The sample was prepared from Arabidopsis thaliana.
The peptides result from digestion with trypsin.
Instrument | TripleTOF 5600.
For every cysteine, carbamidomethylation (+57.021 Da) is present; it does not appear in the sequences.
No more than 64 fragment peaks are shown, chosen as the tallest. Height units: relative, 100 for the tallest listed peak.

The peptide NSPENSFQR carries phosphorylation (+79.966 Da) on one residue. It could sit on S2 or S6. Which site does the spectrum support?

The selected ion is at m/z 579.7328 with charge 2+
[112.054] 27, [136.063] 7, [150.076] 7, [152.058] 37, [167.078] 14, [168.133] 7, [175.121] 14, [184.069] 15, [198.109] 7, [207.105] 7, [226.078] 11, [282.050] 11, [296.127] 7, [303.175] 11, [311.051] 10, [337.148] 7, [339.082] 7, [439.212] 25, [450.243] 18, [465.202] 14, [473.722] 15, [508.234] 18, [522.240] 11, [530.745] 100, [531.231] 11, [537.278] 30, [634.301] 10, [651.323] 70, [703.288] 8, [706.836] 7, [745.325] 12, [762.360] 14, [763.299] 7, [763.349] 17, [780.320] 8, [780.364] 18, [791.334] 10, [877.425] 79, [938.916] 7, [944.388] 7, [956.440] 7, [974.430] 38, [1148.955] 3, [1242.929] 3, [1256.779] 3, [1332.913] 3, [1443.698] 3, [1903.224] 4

Localization to S2 is in line with y4 at 537.278, y5 at 651.323 and y7 at 877.425; localization to S6 is not. The modification resides on S2; written in full, NS(+79.97)PENSFQR.

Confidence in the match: very strong, 99%
Explained peaks: 530.745 is precursor-98^2+ | 877.425 is y7 | 651.323 is y5 | 537.278 is y4 | 439.212 is y7^2+ | 450.243 is y3 | 780.364 is y6 | 763.349 is y6-17 | 184.069 is b2-98 | 473.722 is y8-98^2+ | 762.360 is y6-18 | 175.121 is y1 | 282.050 is b2 | 303.175 is y2 | 634.301 is y5-17